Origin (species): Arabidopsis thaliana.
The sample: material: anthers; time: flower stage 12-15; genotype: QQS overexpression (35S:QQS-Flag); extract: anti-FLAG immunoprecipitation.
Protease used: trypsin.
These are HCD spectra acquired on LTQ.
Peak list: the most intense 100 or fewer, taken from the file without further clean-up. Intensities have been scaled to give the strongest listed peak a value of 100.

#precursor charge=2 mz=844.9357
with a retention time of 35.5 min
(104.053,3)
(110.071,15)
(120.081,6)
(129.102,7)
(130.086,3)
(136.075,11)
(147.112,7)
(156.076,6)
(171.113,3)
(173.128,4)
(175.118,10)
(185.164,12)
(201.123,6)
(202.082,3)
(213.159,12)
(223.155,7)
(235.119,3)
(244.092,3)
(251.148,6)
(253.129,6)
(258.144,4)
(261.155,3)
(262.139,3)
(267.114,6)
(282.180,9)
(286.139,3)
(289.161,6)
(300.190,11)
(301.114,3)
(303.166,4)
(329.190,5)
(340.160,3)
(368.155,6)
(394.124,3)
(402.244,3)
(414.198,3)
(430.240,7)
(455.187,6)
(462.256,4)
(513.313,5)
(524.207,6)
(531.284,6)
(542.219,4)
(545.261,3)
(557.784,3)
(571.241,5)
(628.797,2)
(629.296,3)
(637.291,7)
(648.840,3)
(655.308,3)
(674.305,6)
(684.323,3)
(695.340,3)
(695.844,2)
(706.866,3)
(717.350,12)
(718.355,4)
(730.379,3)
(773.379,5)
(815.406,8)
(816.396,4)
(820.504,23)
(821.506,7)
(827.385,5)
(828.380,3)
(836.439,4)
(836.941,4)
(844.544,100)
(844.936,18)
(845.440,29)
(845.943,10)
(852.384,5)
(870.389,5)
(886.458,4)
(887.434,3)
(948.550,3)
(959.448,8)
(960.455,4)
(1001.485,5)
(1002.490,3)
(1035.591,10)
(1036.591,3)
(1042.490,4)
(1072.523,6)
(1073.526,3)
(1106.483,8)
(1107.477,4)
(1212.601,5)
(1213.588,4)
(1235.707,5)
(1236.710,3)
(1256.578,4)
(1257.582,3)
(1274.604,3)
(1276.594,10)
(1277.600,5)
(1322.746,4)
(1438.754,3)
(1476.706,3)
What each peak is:
104.05	imm M
175.12	y1
185.16	a2
213.16	b2
258.14	internal SLG
282.18	b3-H2O
289.16	y2
300.19	b3
402.24	y3
414.20	y7-H2O 2+
531.28	y4
695.34	y12 2+
695.84	y12 2+ iso1
717.35	y6
718.36	y6 iso1
844.94	parent 2+
845.44	parent 2+ iso1
845.94	parent 2+ iso2
959.45	y8
960.46	y8 iso1
1042.49	y9-CH4SO
1106.48	y9
1107.48	y9 iso1
1276.59	y11
1277.60	y11 iso1
1476.71	y13
Suggested sequence: VLSLGLM(ox)NQGEELNR
How sure: very strong, 99%
Lower-ranked matches: none found
Mods: oxidation on M7 | Mass error: +0.3 ppm | Explained intensity: 31% | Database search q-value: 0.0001 | Precursor neutral mass: 1687.857 Da